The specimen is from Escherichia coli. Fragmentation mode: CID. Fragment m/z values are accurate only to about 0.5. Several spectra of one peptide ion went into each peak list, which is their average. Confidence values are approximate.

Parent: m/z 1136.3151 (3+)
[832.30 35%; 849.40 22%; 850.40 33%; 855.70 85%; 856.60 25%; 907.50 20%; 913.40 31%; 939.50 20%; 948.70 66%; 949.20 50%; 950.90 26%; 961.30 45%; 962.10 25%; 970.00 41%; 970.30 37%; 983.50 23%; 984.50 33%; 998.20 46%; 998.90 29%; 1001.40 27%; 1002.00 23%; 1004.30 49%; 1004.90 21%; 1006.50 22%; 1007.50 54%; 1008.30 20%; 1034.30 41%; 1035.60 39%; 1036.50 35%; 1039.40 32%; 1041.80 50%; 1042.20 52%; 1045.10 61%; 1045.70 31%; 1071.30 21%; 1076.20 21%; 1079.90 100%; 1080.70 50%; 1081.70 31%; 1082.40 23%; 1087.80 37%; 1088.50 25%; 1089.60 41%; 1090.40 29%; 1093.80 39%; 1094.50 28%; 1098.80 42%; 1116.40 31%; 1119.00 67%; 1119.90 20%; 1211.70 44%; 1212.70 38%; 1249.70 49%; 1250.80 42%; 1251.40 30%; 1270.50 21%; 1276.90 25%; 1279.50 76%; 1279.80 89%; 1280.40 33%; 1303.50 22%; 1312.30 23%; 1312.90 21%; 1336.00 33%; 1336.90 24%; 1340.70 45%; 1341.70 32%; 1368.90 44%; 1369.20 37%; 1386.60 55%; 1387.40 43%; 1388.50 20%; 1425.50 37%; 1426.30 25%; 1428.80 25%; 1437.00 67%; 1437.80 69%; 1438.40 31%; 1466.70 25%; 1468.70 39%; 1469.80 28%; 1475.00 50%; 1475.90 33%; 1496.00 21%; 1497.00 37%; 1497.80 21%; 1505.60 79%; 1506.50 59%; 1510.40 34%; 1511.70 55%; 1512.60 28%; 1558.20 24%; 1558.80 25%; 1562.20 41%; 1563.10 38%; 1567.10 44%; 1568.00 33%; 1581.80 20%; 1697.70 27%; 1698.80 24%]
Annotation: 984.50 (y9); 1211.70 (y11); 1340.70 (y12); 1468.70 (y13); 1581.80 (y14); 948.70 (y17^2+); 1006.50 (y18^2+); 1079.90 (y19^2+); 1279.50 (y23^2+); 1336.00 (y24^2+); 1386.60 (y25^2+); 1437.00 (y26^2+); 1505.60 (y27^2+); 1562.20 (y28^2+); 850.40 (b8); 907.50 (b9); 1035.60 (b10); 1249.70 (b12); 1511.70 (b14); 1697.70 (b16); 849.40 (b16^2+); 970.00 (b18^2+); 1034.30 (b19^2+); 1098.80 (b20^2+); 1276.90 (b23^2+); 1312.30 (b24^2+); 1368.90 (b25^2+); 1425.50 (b26^2+); 1475.00 (b27^2+); 1510.40 (b28^2+); 1567.10 (b29^2+); 855.70 (y15^2+ or y8); 913.40 (b17^2+ or y16^2+); 1212.70 (y11 isotope); 1341.70 (y12 isotope); 1469.80 (y13 isotope); 1512.60 (b14 isotope); 1698.80 (b16 isotope)
ID: NGIIHTTIGKVDFDADKLKENLEALLVALKK 99%
PTMs: none; Chemical formula: C154H260N40O46; Calculated monoisotopic mass: 3405.9235 Da; Backbone bonds with an ion: 24 of 30; Protein: Large ribosomal subunit protein uL1 (rplA, P0A7L0); Position in protein: 168-198